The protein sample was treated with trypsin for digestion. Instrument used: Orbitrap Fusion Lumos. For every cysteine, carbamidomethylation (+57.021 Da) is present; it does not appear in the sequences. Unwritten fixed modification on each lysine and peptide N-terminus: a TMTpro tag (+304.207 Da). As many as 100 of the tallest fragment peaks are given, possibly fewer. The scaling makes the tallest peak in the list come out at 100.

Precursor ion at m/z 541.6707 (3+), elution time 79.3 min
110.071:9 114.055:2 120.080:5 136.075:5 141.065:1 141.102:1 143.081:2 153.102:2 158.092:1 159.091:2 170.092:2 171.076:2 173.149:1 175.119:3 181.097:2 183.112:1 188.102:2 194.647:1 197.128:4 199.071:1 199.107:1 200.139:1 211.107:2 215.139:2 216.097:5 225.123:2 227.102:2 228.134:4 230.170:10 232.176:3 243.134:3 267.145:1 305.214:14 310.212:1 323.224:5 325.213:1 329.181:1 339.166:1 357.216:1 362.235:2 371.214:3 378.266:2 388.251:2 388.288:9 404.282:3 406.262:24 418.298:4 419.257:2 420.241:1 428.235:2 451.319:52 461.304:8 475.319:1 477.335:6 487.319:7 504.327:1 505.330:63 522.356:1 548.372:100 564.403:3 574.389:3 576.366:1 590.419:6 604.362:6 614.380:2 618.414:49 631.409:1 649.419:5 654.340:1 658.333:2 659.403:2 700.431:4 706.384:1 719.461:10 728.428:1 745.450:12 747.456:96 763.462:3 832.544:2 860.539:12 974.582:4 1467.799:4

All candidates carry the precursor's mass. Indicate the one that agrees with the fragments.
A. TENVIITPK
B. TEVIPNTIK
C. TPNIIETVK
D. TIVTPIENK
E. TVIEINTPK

E, which is TVIEINTPK.

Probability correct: 99%
What each peak is: internal-TP-H2O at 181.10, internal-NT-CO at 188.10, internal-TP at 199.11, internal-IN-CO at 200.14, internal-IE-CO at 215.14, internal-NT at 216.10, internal-IE-H2O at 225.12, internal-IN at 228.13, internal-IE at 243.13, intact tag at 305.21, y3++ at 325.21, internal-INT at 329.18, a1 at 378.27, b1 at 406.26, y1 at 451.32, a2 at 477.34, b2-H2O at 487.32, b2 at 505.33, y2 at 548.37, a3 at 590.42, b3 at 618.41, y3-H2O at 631.41, y3 at 649.42, a4 at 719.46, y4-H2O at 745.45, b4 at 747.46, y4 at 763.46, a5 at 832.54, b5 at 860.54, b6 at 974.58